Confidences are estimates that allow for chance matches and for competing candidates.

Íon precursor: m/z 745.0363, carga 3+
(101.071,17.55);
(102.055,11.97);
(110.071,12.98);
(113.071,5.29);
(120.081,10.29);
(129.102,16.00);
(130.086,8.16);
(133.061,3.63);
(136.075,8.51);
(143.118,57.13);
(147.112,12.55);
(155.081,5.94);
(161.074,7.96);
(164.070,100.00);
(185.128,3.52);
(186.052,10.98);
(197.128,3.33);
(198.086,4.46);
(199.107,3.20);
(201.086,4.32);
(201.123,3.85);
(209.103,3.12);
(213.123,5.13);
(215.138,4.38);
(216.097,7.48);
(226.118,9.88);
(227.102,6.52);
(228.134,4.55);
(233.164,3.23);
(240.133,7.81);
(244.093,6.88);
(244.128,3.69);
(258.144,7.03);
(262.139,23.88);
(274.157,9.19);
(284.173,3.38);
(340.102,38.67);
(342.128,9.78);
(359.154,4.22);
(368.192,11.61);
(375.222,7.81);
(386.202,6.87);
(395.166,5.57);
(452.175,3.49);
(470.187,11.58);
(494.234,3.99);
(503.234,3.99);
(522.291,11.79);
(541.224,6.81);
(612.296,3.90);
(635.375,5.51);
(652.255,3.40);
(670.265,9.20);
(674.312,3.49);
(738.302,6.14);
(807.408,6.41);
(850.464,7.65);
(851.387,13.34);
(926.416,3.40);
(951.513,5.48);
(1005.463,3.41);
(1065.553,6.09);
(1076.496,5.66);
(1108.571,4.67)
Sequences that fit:
  [Carbamidomethyl]-LSQPEDQAEINTGSALFIDK - favoured, 70%
Observed mass: 2232.087 Da
Identified fragments: y1 +K (147.112); y2 +D (262.139); y3 +I (375.222); y4 +F (522.291); y5 +L (635.375); y8 +GSA (850.464); y9 +T (951.513); y10 +N (1065.553); b2 +[Carbamidomethyl]-LS (258.144); b3 +Q (386.202); b5 +PE (612.296); b8 +DQA (926.416); y1-H2O (129.102); y1-NH3 (130.086); y2-H2O (244.128); b2-H2O (240.133); b3-H2O (368.192); a1 (143.118); int. GSA-H2O (198.086); int. GSA (216.097); int. PED (342.128); int. QPED (470.187); int. PEDQA (541.224); int. PEDQAE (670.265); Q immonium (101.071); E immonium (102.055); F immonium (120.081)

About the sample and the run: Species of origin: Rattus norvegicus. Scent marks, urine or clitoral gland extracts diluted in 25 mM ammonium bicarbonate, in-solution trypsin digestion; nanoLC C18 (50 cm) 3-40% acetonitrile gradient, Q Exactive or Q Exactive HF, DDA top-10 HCD, label-free quantification. The peptides result from digestion with trypsin.